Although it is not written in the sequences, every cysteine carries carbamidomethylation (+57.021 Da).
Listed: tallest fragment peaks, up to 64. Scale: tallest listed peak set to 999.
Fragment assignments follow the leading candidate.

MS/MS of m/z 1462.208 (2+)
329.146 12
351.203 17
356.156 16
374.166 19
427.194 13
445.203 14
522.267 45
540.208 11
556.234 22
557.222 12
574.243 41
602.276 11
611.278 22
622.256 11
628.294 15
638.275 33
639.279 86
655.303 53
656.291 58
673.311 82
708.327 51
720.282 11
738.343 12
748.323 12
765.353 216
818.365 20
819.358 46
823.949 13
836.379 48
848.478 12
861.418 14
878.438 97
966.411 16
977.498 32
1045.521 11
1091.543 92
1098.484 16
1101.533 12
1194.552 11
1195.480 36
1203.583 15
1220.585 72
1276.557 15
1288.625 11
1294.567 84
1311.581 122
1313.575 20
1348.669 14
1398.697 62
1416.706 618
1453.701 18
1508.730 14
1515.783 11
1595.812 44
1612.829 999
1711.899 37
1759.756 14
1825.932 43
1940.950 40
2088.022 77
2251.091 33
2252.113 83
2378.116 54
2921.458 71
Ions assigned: 351.203 is y3, 522.267 is y5, 708.327 is y7, 765.353 is y8, 878.438 is y9, 977.498 is y10, 1091.543 is y11, 1220.585 is y12, 1416.706 is y14, 1515.783 is y15, 1612.829 is y16, 1711.899 is y17, 1825.932 is y18, 1940.950 is y19, 2088.022 is y20, 2251.091 is y21, 374.166 is b4, 445.203 is b5, 574.243 is b6, 673.311 is b7, 836.379 is b8, 1098.484 is b10, 1311.581 is b12, 748.323 is y8-NH3, 861.418 is y9-NH3, 1203.583 is y12-NH3, 1398.697 is y14-H2O, 1595.812 is y16-NH3, 356.156 is b4-H2O, 427.194 is b5-H2O, 556.234 is b6-H2O, 557.222 is b6-NH3, 655.303 is b7-H2O, 656.291 is b7-NH3, 818.365 is b8-H2O, 819.358 is b8-NH3, 966.411 is b9-NH3, 1195.480 is b11-NH3, 1294.567 is b12-NH3, 1453.701 is precursor-NH3 2+, 329.146 is internal DNV, 540.208 is internal YFDN, 2252.113 is y21 13C
Ranked matches:
  ASNTAEVYFDNVPVPVENVLGGEGNGFK (confidence 99%)
Mods: none
Chemical formula: C130H195N33O44
Bonds covered: 19 of 27
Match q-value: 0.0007
Organism: Nematostella vectensis
Measured neutral mass: 2922.401 Da
Residues the ladder does not order: A1-T4, P15-V16, G22-E23, G24-N25, G26-K28

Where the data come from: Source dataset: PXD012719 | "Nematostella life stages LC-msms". The specimen is from Nematostella vectensis. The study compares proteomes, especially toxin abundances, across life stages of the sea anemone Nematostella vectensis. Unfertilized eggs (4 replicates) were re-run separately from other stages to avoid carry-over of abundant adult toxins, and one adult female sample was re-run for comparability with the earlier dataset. Cleaved with trypsin. Acquisition instrument: Q Exactive. Fragments with a clear isotope pattern were recalculated as singly charged ions.